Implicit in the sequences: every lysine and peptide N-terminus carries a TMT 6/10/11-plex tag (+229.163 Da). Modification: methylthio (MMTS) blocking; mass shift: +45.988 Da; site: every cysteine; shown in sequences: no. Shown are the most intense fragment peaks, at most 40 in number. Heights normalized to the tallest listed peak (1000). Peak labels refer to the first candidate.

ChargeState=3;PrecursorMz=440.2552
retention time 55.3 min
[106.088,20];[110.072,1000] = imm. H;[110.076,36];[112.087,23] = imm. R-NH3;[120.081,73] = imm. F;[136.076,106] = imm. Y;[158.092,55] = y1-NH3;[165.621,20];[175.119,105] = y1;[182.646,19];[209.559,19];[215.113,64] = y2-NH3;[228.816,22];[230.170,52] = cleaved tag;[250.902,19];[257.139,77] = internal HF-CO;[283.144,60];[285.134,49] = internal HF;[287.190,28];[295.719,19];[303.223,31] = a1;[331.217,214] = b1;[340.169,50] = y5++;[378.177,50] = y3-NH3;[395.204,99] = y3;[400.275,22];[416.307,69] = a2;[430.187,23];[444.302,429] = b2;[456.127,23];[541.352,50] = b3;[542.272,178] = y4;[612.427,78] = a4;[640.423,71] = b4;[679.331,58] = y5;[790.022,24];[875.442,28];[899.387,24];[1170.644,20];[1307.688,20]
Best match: TLPVHFYGR [0.99]
Molecular formula: C60[13C]4H96N15[15N]O14
Theoretical neutral mass: 1317.7396 Da
Error: +3.1 ppm

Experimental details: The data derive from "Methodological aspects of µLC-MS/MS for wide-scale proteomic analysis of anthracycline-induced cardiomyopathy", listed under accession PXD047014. organism=Oryctolagus cuniculus. Sample details: strain: New Zealand White; material: left ventricular myocardium; tmt channels: daunorubicin-treated and saline control, 3 animals each. The digest was prepared with trypsin. The fragmentation method was HCD, and the measurements were made on Q Exactive.